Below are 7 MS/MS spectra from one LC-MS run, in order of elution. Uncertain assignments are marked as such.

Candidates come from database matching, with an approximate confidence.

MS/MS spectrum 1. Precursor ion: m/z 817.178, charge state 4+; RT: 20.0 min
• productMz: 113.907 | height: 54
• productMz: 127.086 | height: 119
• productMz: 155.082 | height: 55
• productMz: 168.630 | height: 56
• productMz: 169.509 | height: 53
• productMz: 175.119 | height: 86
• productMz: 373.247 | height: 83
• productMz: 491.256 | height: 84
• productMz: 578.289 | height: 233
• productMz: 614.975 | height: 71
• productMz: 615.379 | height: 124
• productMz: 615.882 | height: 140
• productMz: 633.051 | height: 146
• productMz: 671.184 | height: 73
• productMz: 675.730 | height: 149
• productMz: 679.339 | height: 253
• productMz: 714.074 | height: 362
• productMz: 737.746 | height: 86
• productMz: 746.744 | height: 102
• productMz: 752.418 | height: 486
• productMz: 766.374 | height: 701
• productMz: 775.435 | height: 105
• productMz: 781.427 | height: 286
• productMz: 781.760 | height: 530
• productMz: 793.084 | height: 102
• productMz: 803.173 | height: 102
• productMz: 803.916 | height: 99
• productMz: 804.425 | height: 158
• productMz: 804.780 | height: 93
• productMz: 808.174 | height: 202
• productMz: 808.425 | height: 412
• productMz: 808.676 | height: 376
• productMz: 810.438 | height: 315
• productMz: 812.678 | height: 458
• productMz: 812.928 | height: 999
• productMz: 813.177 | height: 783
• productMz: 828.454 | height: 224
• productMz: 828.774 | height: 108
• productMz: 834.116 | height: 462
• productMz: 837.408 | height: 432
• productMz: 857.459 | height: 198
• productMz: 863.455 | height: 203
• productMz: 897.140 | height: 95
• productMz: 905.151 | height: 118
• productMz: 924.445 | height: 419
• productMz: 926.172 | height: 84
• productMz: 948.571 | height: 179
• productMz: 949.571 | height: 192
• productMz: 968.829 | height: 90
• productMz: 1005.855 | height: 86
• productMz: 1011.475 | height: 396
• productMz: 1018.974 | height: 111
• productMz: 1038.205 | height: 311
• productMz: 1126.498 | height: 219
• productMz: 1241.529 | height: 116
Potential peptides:
* GPPQRPKLNLKPRSTPKEDDSSASTSQSTR, probability 90%
Explained peaks: precursor-NH3++++ at 812.928 | precursor-NH3++++ iso1 at 813.177 | y7 at 766.374 | b21+++ iso1 at 781.760 | b20+++ at 752.418 | b23+++ at 834.116 | precursor-H2O++++ at 812.678 | y8 at 837.408 | y9 at 924.445 | y10 at 1011.475 | b19+++ at 714.074 | b22+++ at 810.438 | b21+++ at 781.427 | y6 at 679.339 | y5 at 578.289 | y11 at 1126.498 | b17++ at 948.571 | b18+++ at 675.730 | b11++ iso1 at 615.882 | b11++ at 615.379 | a2 at 127.086 | y12 at 1241.529 | y19++ at 1018.974 | y1 at 175.119 | y4 at 491.256 | b2 at 155.082

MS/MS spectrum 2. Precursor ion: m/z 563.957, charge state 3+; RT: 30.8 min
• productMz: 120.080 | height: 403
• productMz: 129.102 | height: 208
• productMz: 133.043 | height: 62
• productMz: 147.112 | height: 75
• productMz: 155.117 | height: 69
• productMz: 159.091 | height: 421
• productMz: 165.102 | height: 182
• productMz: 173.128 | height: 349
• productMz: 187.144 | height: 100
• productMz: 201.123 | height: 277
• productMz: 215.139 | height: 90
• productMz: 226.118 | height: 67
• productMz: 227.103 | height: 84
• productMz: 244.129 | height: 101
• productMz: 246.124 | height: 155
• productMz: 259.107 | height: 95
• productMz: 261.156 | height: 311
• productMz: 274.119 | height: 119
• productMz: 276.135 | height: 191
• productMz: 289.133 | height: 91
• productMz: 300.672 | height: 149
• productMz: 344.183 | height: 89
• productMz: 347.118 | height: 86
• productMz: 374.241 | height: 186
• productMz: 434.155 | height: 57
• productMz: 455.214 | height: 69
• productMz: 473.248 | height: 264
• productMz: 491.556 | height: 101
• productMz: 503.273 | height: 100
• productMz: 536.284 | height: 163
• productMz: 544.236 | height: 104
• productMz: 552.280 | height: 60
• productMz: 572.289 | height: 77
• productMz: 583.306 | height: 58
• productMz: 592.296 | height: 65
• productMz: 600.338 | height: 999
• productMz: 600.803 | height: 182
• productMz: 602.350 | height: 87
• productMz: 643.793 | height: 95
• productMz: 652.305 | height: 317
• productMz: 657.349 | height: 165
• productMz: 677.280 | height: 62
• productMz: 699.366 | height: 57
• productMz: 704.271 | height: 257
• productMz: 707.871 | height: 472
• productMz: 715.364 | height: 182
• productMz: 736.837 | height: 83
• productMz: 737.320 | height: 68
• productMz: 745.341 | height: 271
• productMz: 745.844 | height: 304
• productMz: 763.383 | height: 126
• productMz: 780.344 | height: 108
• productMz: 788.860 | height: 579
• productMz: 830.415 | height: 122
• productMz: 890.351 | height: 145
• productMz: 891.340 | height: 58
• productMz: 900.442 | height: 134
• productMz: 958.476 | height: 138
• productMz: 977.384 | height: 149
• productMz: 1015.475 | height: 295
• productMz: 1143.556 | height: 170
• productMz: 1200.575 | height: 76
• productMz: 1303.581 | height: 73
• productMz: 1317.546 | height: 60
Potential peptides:
* FQTIELQNDKPNSR, probability 99%
Explained peaks: y12++ at 707.871 | F immonium at 120.080 | y4 at 473.248 | b2 at 276.135 | y10++ at 600.803 | b6-NH3 at 715.364 | y11++ at 657.349 | y9++ at 536.284 | y8 at 958.476 | y13-NH3++ at 763.383 | y7 at 830.415 | b2-NH3 at 259.107 | internal TIE at 344.183 | y10-NH3++ at 592.296 | y12-NH3++ at 699.366

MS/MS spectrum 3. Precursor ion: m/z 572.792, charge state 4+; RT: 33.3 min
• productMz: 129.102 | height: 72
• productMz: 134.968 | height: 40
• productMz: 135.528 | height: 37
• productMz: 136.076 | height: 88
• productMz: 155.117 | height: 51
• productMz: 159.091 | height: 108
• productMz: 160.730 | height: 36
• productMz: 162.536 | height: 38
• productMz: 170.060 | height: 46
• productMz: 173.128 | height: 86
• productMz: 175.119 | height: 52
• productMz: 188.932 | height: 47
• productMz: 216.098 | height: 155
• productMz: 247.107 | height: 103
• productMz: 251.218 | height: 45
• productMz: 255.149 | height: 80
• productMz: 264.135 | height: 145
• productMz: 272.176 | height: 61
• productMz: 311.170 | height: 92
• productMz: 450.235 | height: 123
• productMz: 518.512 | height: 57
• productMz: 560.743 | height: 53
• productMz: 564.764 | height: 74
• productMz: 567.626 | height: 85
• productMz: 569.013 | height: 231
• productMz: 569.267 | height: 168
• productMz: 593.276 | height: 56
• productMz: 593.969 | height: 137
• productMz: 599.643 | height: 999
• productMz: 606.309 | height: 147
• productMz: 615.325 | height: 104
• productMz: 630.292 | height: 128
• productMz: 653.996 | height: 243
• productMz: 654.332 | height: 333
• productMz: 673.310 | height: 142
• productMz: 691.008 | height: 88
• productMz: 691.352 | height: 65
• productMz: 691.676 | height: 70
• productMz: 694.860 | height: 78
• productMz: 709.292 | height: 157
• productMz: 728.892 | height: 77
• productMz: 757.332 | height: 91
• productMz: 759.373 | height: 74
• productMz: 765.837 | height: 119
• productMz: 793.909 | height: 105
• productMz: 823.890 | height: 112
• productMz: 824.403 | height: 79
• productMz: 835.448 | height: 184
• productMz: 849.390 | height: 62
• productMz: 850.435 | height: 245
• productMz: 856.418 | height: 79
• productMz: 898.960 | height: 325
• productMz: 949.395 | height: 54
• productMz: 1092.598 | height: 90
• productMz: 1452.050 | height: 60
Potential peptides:
* LSQYPNENLHSAVTKAC[Carbamidomethyl]LSR, probability 90%
Explained peaks: y16+++ at 599.643 | y17+++ iso1 at 654.332 | y16++ at 898.960 | y15++ at 850.435 | y17+++ at 653.996 | y7 at 835.448 | internal SQ at 216.098 | y5 at 606.309 | y11++ at 615.325 | b3-H2O at 311.170 | y10 at 1092.598 | Y immonium at 136.076 | a2 at 173.128 | y13++ at 728.892 | y1 at 175.119

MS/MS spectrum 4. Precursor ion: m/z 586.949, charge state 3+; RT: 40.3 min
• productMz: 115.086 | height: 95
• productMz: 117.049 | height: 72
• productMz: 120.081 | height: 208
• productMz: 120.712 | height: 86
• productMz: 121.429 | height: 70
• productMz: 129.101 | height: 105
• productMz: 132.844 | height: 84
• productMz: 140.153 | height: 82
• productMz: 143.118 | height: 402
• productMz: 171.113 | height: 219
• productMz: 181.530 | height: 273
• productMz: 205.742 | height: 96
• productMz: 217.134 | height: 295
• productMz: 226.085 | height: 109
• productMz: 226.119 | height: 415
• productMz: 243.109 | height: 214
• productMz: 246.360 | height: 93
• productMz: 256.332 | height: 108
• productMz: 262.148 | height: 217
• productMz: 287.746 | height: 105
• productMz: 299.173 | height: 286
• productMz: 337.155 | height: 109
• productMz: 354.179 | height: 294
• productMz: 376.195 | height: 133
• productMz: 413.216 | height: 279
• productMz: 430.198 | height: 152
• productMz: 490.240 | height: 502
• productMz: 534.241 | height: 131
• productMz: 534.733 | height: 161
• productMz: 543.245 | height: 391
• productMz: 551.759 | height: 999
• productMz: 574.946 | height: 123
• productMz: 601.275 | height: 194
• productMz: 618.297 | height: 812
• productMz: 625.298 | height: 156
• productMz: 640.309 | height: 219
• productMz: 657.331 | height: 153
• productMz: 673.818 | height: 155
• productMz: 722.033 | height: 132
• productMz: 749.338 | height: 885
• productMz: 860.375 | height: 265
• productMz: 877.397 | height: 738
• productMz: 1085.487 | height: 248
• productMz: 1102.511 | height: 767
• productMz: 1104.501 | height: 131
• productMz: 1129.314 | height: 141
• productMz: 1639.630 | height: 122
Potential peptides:
* GLQNPFPQQMQNNSR, probability 99%
Explained peaks: y9++ at 551.759 | y6 at 749.338 | y5 at 618.297 | y9 at 1102.511 | y7 at 877.397 | y4 at 490.240 | internal PQ at 226.119 | a2 at 143.118 | y9-NH3++ at 543.245 | internal PQQ at 354.179 | b3 at 299.173 | b4 at 413.216 | y7-NH3 at 860.375 | y9-NH3 at 1085.487 | b2 at 171.113 | b6-NH3 at 640.309 | y2 at 262.148 | internal QN at 243.109 | F immonium at 120.081 | y5-NH3 at 601.275 | y10++ at 625.298 | y11++ at 673.818 | b6 at 657.331 | y7-H2O++ at 430.198 | y3 at 376.195

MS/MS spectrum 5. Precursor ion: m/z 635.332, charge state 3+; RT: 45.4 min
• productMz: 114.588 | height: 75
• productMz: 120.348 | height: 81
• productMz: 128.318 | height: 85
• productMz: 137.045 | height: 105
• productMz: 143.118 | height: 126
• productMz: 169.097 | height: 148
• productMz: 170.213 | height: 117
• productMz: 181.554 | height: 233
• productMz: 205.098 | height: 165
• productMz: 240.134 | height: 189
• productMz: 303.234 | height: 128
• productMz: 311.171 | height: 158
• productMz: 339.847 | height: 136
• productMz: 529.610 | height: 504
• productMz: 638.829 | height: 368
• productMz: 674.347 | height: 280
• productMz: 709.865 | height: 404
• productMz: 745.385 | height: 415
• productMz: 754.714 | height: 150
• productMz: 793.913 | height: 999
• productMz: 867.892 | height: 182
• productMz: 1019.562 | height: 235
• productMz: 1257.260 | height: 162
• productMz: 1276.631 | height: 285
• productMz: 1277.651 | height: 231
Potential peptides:
* FGLPAAAPC[Carbamidomethyl]PKGSFGTAVR, probability 90%
Explained peaks: y16++ at 793.913 | y16+++ at 529.610 | y15++ at 745.385 | y14++ at 709.865 | y12++ at 638.829 | y13++ at 674.347 | y10 at 1019.562 | internal PAA at 240.134 | b2 at 205.098 | internal PAAA at 311.171 | internal PA at 169.097

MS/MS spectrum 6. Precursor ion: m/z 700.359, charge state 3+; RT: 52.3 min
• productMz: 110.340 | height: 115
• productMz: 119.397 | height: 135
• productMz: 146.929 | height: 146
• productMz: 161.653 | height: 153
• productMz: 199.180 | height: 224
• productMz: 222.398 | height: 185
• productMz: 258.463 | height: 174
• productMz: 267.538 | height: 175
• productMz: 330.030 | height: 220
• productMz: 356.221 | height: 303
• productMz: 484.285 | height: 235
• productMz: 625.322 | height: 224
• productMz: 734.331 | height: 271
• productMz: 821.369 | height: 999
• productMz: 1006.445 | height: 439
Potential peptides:
* ILEIQLSPAQNASSEEVDR, probability 60%
* something else, probability 40%
Explained peaks: y7 at 821.369 | y9 at 1006.445 | b3 at 356.221 | y6 at 734.331 | a2 at 199.180

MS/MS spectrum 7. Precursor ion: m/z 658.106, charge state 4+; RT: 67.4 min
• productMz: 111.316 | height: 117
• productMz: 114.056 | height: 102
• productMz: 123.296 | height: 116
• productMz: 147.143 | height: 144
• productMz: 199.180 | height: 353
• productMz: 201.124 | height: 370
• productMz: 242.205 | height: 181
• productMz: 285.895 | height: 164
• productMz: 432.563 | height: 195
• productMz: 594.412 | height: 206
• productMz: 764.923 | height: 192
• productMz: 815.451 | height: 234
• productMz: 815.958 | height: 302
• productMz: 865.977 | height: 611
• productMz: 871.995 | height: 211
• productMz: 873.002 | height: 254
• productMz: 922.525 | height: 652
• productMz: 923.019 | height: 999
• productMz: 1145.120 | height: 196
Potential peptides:
* ILDDDTIITTLENLKREAAEVTR, probability 60%
* something else, probability 40%
Explained peaks: y16++ iso1 at 923.019 | y16++ at 922.525 | y15++ at 865.977 | a2 at 199.180 | y14++ iso1 at 815.958 | y14++ at 815.451 | y13++ at 764.923

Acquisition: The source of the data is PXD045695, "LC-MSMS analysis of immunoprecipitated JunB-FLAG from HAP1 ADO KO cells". Sample: Homo sapiens. The study asks whether N-terminal cysteine proteins are acetylated by NatA or oxidised by the oxygen-sensing enzyme ADO. Here, FLAG-tagged JunB was immunoprecipitated from ADO knockout HAP1 cells treated with control siRNA or siRNA against NAA10 or NAA20, with two biological replicates each. The JunB N-terminal acetylation status was then determined by LC-MS/MS. Flag-Trap immunoprecipitation of JUNB-FLAG, on-bead reduction (DTT), alkylation (chloroacetamide), overnight Arg-C digestion, C18 desalting; nanoLC (Ultimate 3000, EASY-spray) coupled to Orbitrap Eclipse, label-free DDA. Instrument = Orbitrap Eclipse; fragmentation = HCD.